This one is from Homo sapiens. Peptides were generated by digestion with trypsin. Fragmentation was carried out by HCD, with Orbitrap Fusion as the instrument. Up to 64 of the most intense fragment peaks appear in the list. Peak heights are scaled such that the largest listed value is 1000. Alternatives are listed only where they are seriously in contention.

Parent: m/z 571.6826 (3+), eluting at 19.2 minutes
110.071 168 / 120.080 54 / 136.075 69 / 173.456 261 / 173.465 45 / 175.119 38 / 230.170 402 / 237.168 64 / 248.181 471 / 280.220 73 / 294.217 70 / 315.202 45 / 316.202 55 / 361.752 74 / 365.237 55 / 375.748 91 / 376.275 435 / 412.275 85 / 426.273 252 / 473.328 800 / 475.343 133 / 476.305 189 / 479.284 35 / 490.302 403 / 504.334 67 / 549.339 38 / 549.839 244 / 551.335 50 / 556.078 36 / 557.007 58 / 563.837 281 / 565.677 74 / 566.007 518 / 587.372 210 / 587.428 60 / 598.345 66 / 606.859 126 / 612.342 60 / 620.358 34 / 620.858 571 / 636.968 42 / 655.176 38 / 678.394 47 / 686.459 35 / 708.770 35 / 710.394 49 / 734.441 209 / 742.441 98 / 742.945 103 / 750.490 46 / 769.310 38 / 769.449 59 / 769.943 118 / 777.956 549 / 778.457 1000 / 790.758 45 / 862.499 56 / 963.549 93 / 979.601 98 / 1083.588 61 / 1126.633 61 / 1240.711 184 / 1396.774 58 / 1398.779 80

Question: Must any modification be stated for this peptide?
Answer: Yes, the peptide has a TMT 6/10/11-plex tag on the N-terminus, a TMT 6/10/11-plex tag on K1 and a TMT 6/10/11-plex tag on K8.

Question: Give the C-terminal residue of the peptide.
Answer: K (lysine).

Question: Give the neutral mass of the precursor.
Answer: The neutral mass is 1712.026 Da, from (m/z − 1.00728) × 3.

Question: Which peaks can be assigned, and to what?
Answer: 376.275 is y1 +K[+229.1629] | 473.328 is y2 +P | 237.168 is y2 2+ | 587.372 is y3 +N | 734.441 is y4 +F | 862.499 is y5 +Q | 963.549 is y6 +T | 587.428 is b1 +[+229.1629]-K[+229.1629] | 294.217 is b1 2+ | 750.490 is b2 +Y | 375.748 is b2 2+ | 426.273 is b3 2+ +T | 979.601 is b4 +Q | 490.302 is b4 2+ | 563.837 is b5 2+ +F | 1240.711 is b6 +N | 620.858 is b6 2+ | 612.342 is b6-NH3 2+ | 565.677 is precursor-H2O 3+ | 566.007 is precursor-NH3 3+ | 120.080 is immonium F | 136.075 is immonium Y | 230.170 is tag ion

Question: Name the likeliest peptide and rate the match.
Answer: [+229.1629]-K[+229.1629]YTQFNPK[+229.1629]
Probability correct: 99%

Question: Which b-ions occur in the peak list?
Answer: b1, b2, b3, b4, b5 and b6.

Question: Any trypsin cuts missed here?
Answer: 1 skipped, after K1.

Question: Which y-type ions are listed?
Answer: y1, y2, y3, y4, y5 and y6.

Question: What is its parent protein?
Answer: Bifunctional UDP-N-acetylglucosamine 2-epimerase/N-acetylmannosamine kinase (GNE, Q9Y223), residues 433 to 440.